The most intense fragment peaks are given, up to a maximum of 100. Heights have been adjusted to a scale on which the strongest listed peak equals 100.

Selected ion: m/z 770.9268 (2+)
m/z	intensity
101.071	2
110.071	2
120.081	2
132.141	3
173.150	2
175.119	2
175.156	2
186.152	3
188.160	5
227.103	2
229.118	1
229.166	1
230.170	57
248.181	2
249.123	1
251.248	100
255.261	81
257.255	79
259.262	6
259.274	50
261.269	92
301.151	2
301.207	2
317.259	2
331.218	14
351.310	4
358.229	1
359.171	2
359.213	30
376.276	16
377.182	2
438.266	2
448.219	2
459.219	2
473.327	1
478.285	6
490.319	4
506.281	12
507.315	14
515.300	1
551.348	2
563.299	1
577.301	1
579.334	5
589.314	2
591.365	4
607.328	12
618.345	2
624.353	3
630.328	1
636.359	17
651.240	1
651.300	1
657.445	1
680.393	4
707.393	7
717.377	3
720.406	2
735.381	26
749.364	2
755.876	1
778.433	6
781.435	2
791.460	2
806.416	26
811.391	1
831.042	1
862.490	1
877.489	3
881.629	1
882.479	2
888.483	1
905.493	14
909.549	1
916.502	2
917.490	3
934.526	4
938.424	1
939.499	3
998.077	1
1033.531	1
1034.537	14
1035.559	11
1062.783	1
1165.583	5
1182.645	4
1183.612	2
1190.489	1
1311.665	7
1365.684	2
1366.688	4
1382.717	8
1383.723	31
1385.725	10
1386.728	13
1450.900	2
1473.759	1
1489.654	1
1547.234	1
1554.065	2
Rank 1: (tmt)-EFTQAVEMK(tmt) (secure)
Elemental formula: C63[13C]8H115N13[15N]2O20S | Monoisotopic mass: 1539.8373 Da | Intensity explained: 31% | Cleavages seen: 7 of 8 | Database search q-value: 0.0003 | Protein's organism: Mytilus galloprovincialis | Precursor neutral mass: 1539.839 Da
Marked peaks:
376.276,y1 +K(tmt)
507.315,y2 +M
636.359,y3 +E
934.526,y6 +QAV
1182.645,y8 +FT
359.213,b1 +(tmt)-E
506.281,b2 +F
607.328,b3 +T
735.381,b4 +Q
905.493,b6 +AV
1034.537,b7 +E
1165.583,b8 +M
618.345,y3-18
917.490,y6-17
589.314,b3-18
717.377,b4-18
331.218,a1
478.285,a2
579.334,a3
707.393,a4
301.151,internal TQA
359.171,internal FTQ-18
377.182,internal FTQ
448.219,internal FTQA
101.071,imm. Q
120.081,imm. F
230.170,tag ion

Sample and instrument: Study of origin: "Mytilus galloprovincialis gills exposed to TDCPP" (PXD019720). The sample was taken from Mytilus galloprovincialis. Sample conditions: run type: fraction series; material: gills; mixed conditions: control, solvent control (acetone) and TDCPP 10 µg/L at 7 and 28 days; extract: high pH reversed-phase peptide fraction; fraction: fraction 4. The proteins had been digested by trypsin. Measured on LTQ Orbitrap Elite.